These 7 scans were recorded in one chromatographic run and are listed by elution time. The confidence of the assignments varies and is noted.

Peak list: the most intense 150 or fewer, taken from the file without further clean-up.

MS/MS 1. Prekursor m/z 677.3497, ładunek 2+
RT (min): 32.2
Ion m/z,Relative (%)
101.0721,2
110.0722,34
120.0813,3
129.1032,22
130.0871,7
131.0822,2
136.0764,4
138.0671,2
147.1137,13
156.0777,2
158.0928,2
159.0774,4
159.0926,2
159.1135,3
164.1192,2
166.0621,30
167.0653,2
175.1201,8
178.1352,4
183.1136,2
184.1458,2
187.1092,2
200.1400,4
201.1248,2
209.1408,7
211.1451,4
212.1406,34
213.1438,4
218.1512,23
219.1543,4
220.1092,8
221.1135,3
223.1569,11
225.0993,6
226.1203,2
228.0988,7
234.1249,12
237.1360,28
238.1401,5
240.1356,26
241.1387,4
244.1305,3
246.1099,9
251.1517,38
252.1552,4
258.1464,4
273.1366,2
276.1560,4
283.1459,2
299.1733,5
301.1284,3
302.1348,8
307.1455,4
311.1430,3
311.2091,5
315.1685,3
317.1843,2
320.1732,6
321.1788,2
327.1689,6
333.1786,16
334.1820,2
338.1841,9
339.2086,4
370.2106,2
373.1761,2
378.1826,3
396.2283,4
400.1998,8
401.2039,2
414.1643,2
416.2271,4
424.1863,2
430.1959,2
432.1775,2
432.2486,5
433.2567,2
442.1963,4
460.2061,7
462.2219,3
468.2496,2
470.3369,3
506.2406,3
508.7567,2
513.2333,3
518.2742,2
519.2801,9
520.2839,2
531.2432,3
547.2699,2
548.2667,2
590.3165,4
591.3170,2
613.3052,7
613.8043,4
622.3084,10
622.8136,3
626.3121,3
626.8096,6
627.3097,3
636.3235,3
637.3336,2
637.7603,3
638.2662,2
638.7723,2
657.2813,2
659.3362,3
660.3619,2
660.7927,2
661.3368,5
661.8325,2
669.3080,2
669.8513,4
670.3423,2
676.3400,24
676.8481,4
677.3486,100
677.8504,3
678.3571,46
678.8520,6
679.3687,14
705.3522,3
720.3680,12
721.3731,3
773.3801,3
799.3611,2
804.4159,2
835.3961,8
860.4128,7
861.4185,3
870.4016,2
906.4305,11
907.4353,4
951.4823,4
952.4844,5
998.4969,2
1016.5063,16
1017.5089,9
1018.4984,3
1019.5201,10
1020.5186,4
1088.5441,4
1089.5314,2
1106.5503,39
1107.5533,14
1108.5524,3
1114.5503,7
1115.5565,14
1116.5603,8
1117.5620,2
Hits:
1. VHYFVDKADEK as its M+3 isotope (confidence 99%)
Annotated peaks: 110.0722 is imm. H, 237.1360 is b2, 129.1032 is y1-H2O, 1115.5565 is y9 isotope, 147.1137 is y1, 400.1998 is b3, 1116.5603 is y9 2nd isotope, 130.0871 is y1-NH3, 209.1408 is a2, 1114.5503 is y9, 626.8096 is y10++ isotope, 952.4844 is y8 isotope, 238.1401 is b2 isotope, 590.3165 is y5, 951.4823 is y8, 276.1560 is y2, 258.1464 is y2-H2O, 136.0764 is imm. Y, 627.3097 is y10++ 2nd isotope, 705.3522 is y6, 626.3121 is y10++, 120.0813 is imm. F, 462.2219 is y4, 373.1761 is y3-H2O, 401.2039 is b3 isotope, 804.4159 is y7, 591.3170 is y5 isotope, 547.2699 is b4, 1117.5620 is y9 3rd isotope

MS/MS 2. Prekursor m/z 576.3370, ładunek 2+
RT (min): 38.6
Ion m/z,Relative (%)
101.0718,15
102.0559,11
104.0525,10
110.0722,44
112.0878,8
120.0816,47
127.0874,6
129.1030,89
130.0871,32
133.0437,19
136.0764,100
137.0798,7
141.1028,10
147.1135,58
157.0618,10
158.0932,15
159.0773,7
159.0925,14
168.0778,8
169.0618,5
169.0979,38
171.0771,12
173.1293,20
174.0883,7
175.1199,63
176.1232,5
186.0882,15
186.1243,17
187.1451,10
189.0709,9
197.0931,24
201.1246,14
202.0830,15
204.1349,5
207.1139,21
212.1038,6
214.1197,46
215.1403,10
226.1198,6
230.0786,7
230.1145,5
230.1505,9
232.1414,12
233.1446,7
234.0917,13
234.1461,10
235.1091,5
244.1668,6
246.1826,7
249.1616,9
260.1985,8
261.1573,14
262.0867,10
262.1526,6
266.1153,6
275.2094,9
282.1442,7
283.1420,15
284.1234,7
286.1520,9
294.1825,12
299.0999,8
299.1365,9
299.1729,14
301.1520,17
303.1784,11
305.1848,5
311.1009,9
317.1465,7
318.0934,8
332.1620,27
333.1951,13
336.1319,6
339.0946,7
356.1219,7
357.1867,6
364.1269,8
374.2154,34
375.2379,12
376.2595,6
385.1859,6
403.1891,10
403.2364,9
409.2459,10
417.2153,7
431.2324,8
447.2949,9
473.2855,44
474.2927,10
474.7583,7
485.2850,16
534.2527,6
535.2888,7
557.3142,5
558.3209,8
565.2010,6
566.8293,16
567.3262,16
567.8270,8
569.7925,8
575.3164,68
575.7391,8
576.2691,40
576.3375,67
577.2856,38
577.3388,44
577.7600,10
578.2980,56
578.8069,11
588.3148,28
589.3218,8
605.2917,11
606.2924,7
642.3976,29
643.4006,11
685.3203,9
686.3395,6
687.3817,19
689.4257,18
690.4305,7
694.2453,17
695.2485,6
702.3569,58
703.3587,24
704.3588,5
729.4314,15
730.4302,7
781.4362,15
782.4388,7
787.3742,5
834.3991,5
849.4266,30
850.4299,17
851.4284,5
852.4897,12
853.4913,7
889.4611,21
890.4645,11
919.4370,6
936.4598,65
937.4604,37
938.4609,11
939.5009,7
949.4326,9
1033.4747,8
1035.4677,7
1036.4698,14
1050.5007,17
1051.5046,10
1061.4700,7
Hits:
1. QGLYLEATKK as its M+1 isotope (confidence 65%)
Annotated peaks: 136.0764 is imm. Y, 129.1030 is y1-H2O, 147.1135 is y1, 130.0871 is y1-NH3, 689.4257 is y6, 567.3262 is prec-H2O++ isotope, 566.8293 is prec-H2O++, 158.0932 is a2, 186.0882 is b2, 101.0718 is a1, 299.1729 is b3, 852.4897 is y7, 102.0559 is imm. E, 447.2949 is y4, 275.2094 is y2, 558.3209 is b5-H2O isotope, 168.0778 is b2-H2O, 567.8270 is prec-H2O++ 2nd isotope, 137.0798 is imm. Y isotope, 853.4913 is y7 isotope, 690.4305 is y6 isotope, 282.1442 is b3-NH3, 376.2595 is y3, 557.3142 is b5-H2O, 169.0618 is b2-NH3

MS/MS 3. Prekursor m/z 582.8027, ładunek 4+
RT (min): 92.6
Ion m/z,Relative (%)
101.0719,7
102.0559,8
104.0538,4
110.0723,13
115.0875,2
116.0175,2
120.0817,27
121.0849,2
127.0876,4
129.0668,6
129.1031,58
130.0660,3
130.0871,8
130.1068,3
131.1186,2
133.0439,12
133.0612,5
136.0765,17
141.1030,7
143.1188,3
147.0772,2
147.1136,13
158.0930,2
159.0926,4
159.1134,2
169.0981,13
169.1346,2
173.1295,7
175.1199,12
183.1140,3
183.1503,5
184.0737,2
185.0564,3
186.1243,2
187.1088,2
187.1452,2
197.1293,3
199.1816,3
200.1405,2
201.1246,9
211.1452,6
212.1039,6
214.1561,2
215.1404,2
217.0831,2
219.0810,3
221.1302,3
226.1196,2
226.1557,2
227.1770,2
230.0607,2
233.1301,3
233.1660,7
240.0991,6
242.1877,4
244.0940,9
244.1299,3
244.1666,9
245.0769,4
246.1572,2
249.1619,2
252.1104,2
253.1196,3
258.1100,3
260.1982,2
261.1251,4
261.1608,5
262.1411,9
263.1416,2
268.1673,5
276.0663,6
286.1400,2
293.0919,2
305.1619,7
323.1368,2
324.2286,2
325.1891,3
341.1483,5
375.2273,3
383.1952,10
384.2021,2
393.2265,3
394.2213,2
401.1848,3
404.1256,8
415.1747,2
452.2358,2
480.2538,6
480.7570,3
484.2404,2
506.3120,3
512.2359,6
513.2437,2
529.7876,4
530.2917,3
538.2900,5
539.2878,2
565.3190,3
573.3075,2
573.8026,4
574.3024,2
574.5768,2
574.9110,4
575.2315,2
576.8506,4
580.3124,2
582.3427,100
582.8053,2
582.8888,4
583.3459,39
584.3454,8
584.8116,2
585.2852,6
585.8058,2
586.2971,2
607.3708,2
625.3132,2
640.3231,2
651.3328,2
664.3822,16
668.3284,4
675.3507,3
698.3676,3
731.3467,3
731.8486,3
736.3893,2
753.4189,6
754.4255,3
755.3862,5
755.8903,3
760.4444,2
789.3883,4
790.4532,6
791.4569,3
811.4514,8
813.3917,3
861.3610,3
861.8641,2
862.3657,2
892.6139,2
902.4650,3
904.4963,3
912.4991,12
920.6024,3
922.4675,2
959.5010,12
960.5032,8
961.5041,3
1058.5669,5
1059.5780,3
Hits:
1. IKPAVDELC(+57.02)DQVGLNHYIDK as its M+1 isotope (confidence 99%)
Annotated peaks: 129.1031 is y1-H2O, 136.0765 is imm. Y, 110.0723 is imm. H, 147.1136 is y1, 133.0439 is imm. C(cam), 959.5010 is y8, 383.1952 is int(PAVD), 262.1411 is y2, 130.0871 is y1-NH3, 960.5032 is y8 isotope, 404.1256 is int(C(+57.02)DQ), 102.0559 is imm. E, 101.0719 is imm. Q, 512.2359 is int(PAVDE), 753.4189 is b7, 480.2538 is y8++, 538.2900 is y4, 268.1673 is int(PAV), 1058.5669 is y9, 242.1877 is b2, 529.7876 is y9++, 789.3883 is y6, 375.2273 is y3, 675.3507 is y5, 731.8486 is y12++ isotope, 754.4255 is b7 isotope, 530.2917 is y9++ isotope, 244.1299 is y2-H2O, 130.1068 is y1-H2O isotope, 480.7570 is y8++ isotope, 197.1293 is b4-NH3++, 1059.5780 is y9 isotope, 731.3467 is y12++, 961.5041 is y8 2nd isotope, 736.3893 is b7-NH3, 651.3328 is y11++, 584.8116 is y10-H2O++, 415.1747 is int(NHY), 384.2021 is int(PAVD) isotope, 513.2437 is int(PAVDE) isotope, 263.1416 is y2 isotope, 286.1400 is int(AVD)

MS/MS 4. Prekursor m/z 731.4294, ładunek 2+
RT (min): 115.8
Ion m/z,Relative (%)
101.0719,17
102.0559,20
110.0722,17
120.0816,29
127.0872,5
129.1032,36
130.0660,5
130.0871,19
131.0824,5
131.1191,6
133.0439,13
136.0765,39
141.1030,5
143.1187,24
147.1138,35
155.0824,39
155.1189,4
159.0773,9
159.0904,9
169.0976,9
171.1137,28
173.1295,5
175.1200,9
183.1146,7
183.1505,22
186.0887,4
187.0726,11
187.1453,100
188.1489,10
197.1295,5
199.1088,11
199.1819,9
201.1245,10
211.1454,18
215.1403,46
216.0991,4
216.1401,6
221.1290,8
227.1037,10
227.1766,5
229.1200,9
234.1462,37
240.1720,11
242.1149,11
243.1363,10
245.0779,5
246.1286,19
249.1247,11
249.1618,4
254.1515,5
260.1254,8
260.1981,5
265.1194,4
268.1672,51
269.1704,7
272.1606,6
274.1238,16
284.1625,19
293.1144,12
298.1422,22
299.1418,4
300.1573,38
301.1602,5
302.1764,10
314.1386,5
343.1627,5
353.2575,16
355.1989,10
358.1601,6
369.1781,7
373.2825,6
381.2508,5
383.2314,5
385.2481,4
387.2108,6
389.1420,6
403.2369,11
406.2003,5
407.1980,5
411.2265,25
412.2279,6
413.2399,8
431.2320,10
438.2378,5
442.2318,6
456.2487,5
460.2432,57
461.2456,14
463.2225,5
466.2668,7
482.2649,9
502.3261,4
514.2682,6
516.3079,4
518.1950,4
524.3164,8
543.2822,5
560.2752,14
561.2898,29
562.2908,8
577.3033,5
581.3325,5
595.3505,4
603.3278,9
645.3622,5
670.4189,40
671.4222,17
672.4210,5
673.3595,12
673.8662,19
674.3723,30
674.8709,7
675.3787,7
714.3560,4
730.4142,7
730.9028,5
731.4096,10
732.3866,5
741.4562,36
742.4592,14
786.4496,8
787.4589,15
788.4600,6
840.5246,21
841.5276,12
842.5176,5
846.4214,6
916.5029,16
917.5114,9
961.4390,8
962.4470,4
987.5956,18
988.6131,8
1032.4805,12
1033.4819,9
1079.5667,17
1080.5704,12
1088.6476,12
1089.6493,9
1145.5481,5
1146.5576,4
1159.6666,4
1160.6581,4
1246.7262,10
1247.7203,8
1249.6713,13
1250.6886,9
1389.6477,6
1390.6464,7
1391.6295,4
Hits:
1. TLSATFVAPAELIK as its M+1 isotope (confidence 99%)
Annotated peaks: 187.1453 is a2, 268.1672 is int(VAP), 215.1403 is b2, 670.4189 is y6, 129.1032 is y1-H2O, 741.4562 is y7, 147.1138 is y1, 120.0816 is imm. F, 411.2265 is int(PAEL), 298.1422 is int(PAE), 840.5246 is y8, 102.0559 is imm. E, 130.0871 is y1-NH3, 284.1625 is b3-H2O, 987.5956 is y9, 671.4222 is y6 isotope, 742.4592 is y7 isotope, 841.5276 is y8 isotope, 1088.6476 is y10, 242.1149 is int(SAT-H2O), 302.1764 is b3, 188.1489 is a2 isotope, 1246.7262 is y12, 355.1989 is b4-H2O, 1089.6493 is y10 isotope, 1247.7203 is y12 isotope, 260.1254 is int(SAT), 369.1781 is int(APAE), 269.1704 is int(VAP) isotope, 412.2279 is int(PAEL) isotope, 272.1606 is int(LSA), 373.2825 is y3, 260.1981 is y2, 197.1295 is b2-H2O, 254.1515 is int(LSA-H2O), 407.1980 is int(SATF), 672.4210 is y6 2nd isotope, 456.2487 is b5-H2O, 502.3261 is y4, 1159.6666 is y11

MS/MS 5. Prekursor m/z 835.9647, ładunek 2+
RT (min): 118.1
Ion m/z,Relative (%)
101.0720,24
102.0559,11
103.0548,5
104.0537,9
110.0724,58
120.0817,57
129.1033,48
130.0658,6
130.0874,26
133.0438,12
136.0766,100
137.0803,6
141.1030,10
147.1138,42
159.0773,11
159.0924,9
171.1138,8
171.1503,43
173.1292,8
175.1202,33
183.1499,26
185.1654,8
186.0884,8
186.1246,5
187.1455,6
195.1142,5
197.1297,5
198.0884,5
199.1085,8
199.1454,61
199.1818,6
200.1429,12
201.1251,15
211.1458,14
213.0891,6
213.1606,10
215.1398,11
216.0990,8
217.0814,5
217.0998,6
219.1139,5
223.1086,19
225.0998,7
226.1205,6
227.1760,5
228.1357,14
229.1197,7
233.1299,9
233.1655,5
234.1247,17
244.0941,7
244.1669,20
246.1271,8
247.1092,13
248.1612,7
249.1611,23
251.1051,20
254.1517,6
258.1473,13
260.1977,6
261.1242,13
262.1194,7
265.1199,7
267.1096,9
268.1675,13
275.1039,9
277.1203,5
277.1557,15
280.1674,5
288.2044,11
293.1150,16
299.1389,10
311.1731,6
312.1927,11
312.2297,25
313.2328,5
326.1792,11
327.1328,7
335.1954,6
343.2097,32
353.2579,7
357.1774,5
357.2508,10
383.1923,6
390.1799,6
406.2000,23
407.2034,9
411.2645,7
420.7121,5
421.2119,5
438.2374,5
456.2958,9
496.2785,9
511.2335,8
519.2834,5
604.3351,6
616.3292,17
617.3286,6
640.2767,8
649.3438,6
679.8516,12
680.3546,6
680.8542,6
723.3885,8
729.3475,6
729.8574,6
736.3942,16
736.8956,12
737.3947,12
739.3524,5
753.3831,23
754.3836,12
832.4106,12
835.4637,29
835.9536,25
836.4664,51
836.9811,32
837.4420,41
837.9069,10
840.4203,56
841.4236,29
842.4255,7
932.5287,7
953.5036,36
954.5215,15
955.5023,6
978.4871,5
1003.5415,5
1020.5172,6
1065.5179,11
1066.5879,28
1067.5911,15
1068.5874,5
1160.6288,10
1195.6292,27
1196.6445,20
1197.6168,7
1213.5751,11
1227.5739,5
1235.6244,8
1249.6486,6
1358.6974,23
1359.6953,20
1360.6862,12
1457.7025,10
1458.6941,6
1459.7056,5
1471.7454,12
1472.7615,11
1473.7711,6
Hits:
1. VVLYELLSHC(+57.02)IPAR as its M+1 isotope (confidence 99%)
Annotated peaks: 136.0766 is imm. Y, 199.1454 is b2, 110.0724 is imm. H, 840.4203 is y7, 171.1503 is a2, 953.5036 is y8, 175.1202 is y1, 343.2097 is y3, 835.4637 is prec++, 841.4236 is y7 isotope, 1066.5879 is y9, 1195.6292 is y10, 312.2297 is b3, 406.2000 is int(LYE), 753.3831 is y6, 1358.6974 is y11, 1359.6953 is y11 isotope, 616.3292 is y5, 736.3942 is y12++, 1067.5911 is y9 isotope, 133.0438 is imm. C(cam), 737.3947 is y12++ 2nd isotope, 679.8516 is y11++, 736.8956 is y12++ isotope, 754.3836 is y6 isotope, 102.0559 is imm. E, 407.2034 is int(LYE) isotope, 456.2958 is y4, 842.4255 is y7 2nd isotope, 137.0803 is imm. Y isotope, 680.3546 is y11++ isotope, 617.3286 is y5 isotope, 604.3351 is b5, 680.8542 is y11++ 2nd isotope, 313.2328 is b3 isotope, 420.7121 is y7++, 519.2834 is int(LYEL), 421.2119 is y7++ isotope, 1068.5874 is y9 2nd isotope

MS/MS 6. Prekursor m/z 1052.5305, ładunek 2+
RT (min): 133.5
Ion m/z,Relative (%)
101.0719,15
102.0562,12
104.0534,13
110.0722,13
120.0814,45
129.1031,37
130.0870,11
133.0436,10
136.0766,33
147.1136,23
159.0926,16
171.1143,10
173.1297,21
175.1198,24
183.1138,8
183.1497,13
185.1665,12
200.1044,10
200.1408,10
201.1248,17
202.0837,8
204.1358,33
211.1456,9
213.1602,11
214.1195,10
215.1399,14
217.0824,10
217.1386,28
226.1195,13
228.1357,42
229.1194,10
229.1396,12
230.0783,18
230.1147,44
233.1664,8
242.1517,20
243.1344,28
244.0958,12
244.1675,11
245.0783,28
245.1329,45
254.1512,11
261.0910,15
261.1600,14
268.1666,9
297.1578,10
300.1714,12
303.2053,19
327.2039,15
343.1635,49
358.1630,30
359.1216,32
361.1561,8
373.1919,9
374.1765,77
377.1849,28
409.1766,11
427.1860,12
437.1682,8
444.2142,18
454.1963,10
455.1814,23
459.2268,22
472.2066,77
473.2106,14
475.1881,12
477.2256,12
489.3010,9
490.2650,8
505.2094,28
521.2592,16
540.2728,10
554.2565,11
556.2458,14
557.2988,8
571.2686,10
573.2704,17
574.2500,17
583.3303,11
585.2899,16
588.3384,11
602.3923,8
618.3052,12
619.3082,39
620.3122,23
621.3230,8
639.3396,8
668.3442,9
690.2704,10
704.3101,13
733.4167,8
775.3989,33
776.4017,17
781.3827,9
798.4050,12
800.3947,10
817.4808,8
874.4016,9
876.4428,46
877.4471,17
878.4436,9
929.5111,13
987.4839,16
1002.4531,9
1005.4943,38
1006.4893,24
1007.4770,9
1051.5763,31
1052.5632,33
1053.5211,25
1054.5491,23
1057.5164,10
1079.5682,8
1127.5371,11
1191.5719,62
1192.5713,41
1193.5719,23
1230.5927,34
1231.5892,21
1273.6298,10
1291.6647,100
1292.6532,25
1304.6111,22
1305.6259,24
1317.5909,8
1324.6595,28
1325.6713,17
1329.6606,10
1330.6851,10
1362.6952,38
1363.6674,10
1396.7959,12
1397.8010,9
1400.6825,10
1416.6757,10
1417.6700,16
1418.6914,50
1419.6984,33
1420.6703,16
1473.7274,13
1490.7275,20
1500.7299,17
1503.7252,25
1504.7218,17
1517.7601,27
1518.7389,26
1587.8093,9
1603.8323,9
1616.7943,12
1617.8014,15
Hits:
1. LNDEIVNLWETGVNSDVGK as its M+2 isotope (confidence 99%)
Annotated peaks: 472.2066 is b4, 1191.5719 is y11, 1418.6914 is y13, 343.1635 is b3, 876.4428 is y9, 228.1357 is b2, 1192.5713 is y11 isotope, 619.3082 is y6, 1005.4943 is y10, 129.1031 is y1-H2O, 775.3989 is y8, 204.1358 is y2, 1419.6984 is y13 isotope, 359.1216 is int(NDE), 358.1630 is int(DEI), 1517.7601 is y14, 1006.4893 is y10 isotope, 455.1814 is b4-NH3, 147.1136 is y1, 1193.5719 is y11 2nd isotope, 620.3122 is y6 isotope, 303.2053 is y3, 444.2142 is a4, 877.4471 is y9 isotope, 776.4017 is y8 isotope, 1500.7299 is y14-NH3, 159.0926 is imm. W, 585.2899 is b5, 987.4839 is y10-H2O, 327.2039 is int(IVN), 473.2106 is b4 isotope, 229.1396 is b2 isotope, 102.0562 is imm. E, 798.4050 is b7, 130.0870 is y1-NH3, 200.1408 is a2, 454.1963 is b4-H2O, 1400.6825 is y13-H2O, 878.4436 is y9 2nd isotope, 781.3827 is b7-NH3, 1079.5682 is b9-H2O, 557.2988 is a5

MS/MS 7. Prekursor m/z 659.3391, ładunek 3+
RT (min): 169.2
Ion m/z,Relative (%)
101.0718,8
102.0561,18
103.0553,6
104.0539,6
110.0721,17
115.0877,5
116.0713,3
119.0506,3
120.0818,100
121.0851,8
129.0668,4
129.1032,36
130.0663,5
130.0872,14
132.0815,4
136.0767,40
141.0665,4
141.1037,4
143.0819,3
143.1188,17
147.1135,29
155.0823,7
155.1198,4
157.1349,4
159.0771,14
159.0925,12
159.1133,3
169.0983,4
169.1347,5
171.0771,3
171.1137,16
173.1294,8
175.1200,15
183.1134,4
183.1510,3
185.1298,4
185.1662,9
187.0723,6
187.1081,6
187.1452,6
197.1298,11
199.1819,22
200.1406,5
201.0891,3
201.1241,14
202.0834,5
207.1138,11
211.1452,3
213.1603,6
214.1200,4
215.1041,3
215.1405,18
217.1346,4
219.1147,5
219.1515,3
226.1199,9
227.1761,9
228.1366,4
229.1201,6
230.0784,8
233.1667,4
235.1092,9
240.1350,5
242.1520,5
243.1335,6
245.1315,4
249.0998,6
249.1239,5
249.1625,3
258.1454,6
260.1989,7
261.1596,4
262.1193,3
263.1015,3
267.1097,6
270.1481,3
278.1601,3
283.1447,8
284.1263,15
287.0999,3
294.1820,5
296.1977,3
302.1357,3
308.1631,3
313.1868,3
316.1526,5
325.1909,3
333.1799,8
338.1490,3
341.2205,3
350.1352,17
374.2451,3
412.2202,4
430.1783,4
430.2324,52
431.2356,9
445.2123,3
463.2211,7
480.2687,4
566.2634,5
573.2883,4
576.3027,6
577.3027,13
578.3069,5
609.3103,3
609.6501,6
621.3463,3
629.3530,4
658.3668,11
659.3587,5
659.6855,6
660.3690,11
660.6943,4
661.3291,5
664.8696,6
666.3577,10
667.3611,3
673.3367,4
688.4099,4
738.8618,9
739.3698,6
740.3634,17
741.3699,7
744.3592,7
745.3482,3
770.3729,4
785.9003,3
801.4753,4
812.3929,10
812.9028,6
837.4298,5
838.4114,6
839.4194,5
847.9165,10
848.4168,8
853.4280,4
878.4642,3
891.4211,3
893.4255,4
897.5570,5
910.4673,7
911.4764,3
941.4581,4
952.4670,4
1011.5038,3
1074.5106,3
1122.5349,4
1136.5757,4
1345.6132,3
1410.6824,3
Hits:
1. IISFDLFNDGLYFPGEK as its M+1 isotope (confidence 98%)
Annotated peaks: 120.0818 is imm. F, 430.2324 is y4, 136.0767 is imm. Y, 129.1032 is y1-H2O, 147.1135 is y1, 199.1819 is a2, 102.0561 is imm. E, 740.3634 is y6, 350.1352 is int(SFD), 284.1263 is int(PGE), 130.0872 is y1-NH3, 577.3027 is y5, 431.2356 is y4 isotope, 227.1761 is b2, 333.1799 is y3, 121.0851 is imm. F isotope, 463.2211 is int(ISFD), 741.3699 is y6 isotope, 910.4673 is y8, 258.1454 is y2-H2O, 576.3027 is b5, 130.0663 is y2-NH3++, 316.1526 is y3-NH3, 578.3069 is y5 isotope, 1122.5349 is b10, 412.2202 is y4-H2O, 893.4255 is y8-NH3, 911.4764 is y8 isotope, 296.1977 is b3-H2O, 287.0999 is int(NDG)

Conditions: Organism: Candida albicans. The protein sample was treated with trypsin for digestion. Fragmentation: HCD; instrument: LTQ Orbitrap Elite.